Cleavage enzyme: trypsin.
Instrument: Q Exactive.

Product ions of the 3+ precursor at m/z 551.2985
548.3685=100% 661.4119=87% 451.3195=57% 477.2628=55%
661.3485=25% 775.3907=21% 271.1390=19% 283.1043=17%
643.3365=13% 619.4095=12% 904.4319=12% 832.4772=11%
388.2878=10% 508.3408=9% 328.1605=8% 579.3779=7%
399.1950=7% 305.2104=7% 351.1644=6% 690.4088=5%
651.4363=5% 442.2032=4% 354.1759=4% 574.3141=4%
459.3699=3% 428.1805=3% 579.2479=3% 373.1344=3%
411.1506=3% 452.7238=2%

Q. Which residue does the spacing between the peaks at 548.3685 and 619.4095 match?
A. The difference is 71.0410, which corresponds to alanine (A), residue mass 71.0371.

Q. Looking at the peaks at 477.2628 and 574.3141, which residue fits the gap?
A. They sit 97.0513 apart, and that matches proline (P) (residue mass 97.0528).

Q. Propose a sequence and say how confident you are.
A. (+304.21)-GDPSNEEAPK(+304.21)
Assignment confidence: very high

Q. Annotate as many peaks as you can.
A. 373.1344 [int. NEE], 428.1805 [int. PSNE], 451.3195 [y1], 477.2628 [b2], 548.3685 [y2], 574.3141 [b3], 619.4095 [y3], 643.3365 [b4-H2O], 661.3485 [b4], 775.3907 [b5], 904.4319 [b6]